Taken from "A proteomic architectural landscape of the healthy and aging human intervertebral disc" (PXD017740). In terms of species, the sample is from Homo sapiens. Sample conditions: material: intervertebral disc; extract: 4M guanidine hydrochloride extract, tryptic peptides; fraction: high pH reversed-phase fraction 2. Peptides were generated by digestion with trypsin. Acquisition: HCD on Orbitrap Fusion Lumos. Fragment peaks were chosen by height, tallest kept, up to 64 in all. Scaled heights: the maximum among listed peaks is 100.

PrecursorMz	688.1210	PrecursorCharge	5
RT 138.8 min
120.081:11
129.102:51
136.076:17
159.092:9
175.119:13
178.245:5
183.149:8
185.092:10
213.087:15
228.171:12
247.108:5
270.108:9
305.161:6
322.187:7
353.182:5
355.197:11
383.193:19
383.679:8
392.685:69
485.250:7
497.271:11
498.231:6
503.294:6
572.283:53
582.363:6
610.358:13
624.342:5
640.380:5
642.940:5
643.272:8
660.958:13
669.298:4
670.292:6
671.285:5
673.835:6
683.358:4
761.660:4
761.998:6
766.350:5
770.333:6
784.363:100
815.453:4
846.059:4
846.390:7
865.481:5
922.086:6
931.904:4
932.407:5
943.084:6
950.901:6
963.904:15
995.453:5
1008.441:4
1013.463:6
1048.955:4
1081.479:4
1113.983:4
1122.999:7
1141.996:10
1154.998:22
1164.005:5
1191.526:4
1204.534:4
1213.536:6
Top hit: KVPDGLPSALEQLYM[Oxidation]EHNNVYTVPDSYFR, carrying a calcium ion in place of two protons (+37.947 Da) at an undetermined site (very low, 35%)
Observed mass: 3435.569 Da
Annotated peaks: imm(F) (120.081), imm(Y) (136.076), y1 (175.119), internal PS (185.092), internal PD (213.087), b2 (228.171), internal PDG (270.108), y2-NH3 (305.161), y2 (322.187), internal GLPS (355.197), internal PDGL (383.193), y6-H2O++ (383.679), y6++ (392.685), y3 (485.250), b5 (497.271), y4 (572.283), a6 (582.363), b6 (610.358), y5-H2O (669.298), y6-H2O (766.350), y6 (784.363), b9 (865.481), y23+++ (943.084)